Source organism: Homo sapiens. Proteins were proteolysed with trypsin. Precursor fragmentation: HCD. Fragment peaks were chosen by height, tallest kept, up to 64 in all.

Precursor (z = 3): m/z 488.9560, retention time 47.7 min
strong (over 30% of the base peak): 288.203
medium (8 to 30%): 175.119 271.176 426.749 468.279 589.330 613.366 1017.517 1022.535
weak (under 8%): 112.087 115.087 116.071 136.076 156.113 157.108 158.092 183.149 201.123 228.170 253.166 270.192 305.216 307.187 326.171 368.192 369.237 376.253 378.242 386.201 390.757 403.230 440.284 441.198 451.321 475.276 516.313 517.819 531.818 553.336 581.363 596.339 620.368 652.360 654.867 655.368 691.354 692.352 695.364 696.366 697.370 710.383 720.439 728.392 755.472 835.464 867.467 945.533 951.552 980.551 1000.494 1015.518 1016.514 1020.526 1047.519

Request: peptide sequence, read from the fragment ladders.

With a charge of 3+, the precursor at m/z 488.9560 amounts to 1463.846 Da as a neutral molecule.

Reading from the C-terminal end, the y series starts at water plus a proton (19.018):
y1 175.119: +156.101 = R
y2 288.203: +113.084 = L/I
y3 403.230: +115.027 = D
y4 516.313: +113.083 = L/I
y5 613.366: +97.053 = P
y6 728.392: +115.026 = D
The whole peptide (MH+) lies 736.46 above the last y ion, matching an open gap

b ladder (N-terminus first), start = proton (1.007):
b1 468.279: +467.272 = Y with the terminal +304.21
b2 581.363: +113.084 = L/I

b 581.363 plus y 728.392 differs from the neutral mass plus two protons by 156.11 = R

The matching peptide is [+304.2071]-YLRDPIDLR; 1463.842 Da is its calculated mass. The steps do not tell L from I, so the letters chosen there are not shown by the ladders.

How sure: secure, 99%
Matched peaks: 175.119 [y1], 288.203 [y2], 403.230 [y3], 516.313 [y4], 613.366 [y5], 307.187 [y5^2], 728.392 [y6], 468.279 [b1], 581.363 [b2], 369.237 [b3^2], 426.749 [b4^2], 475.276 [b5^2], 531.818 [b6^2], 589.330 [b7^2], 157.108 [y1-H2O], 158.092 [y1-NH3], 270.192 [y2-H2O], 271.176 [y2-NH3], 386.201 [y3-NH3], 596.339 [y5-NH3], 710.383 [y6-H2O], 867.467 [y7-NH3], 980.551 [y8-NH3], 720.439 [b3-NH3], 835.464 [b4-NH3], 440.284 [a1], 326.171 [int(DPI)], 441.198 [int(DPID)], 112.087 [imm R-NH3], 136.076 [imm Y], 305.216 [cleaved tag]